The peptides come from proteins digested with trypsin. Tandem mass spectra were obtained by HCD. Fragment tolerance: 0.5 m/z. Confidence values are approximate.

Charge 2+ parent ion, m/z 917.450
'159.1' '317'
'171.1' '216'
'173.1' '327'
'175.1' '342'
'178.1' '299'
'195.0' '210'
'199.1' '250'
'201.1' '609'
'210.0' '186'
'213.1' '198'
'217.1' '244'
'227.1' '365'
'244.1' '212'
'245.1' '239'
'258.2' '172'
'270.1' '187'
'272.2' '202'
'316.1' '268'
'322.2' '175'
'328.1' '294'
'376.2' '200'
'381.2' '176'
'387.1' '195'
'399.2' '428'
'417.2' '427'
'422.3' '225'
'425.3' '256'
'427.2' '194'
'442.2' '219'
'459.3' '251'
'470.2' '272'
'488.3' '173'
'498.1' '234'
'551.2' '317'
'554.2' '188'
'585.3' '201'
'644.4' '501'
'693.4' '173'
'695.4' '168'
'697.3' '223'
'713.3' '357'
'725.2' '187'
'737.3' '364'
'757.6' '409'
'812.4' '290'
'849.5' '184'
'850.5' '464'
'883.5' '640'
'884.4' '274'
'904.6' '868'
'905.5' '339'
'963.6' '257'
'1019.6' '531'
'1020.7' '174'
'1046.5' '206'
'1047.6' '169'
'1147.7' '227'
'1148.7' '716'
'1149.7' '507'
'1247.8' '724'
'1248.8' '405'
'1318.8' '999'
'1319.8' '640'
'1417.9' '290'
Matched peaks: 175.1: y1, 459.3: y4, 644.4: y6, 757.6: y7, 904.6: y8, 1019.6: y9, 1148.7: y10, 1247.8: y11, 1318.8: y12, 1417.9: y13, 201.1: b2, 316.1: b3, 417.2: b4, 399.2: b4-H2O, 173.1: a2, 488.3: a5, 905.5: y8 iso1, 1020.7: y9 iso1, 1149.7: y10 iso1, 1248.8: y11 iso1, 1319.8: y12 iso1
ID: AEDTVAVEDFLGQNGLR
Match probability: 0.99
Monoisotopic mass: 1832.8905 Da
Intensity explained: 48%
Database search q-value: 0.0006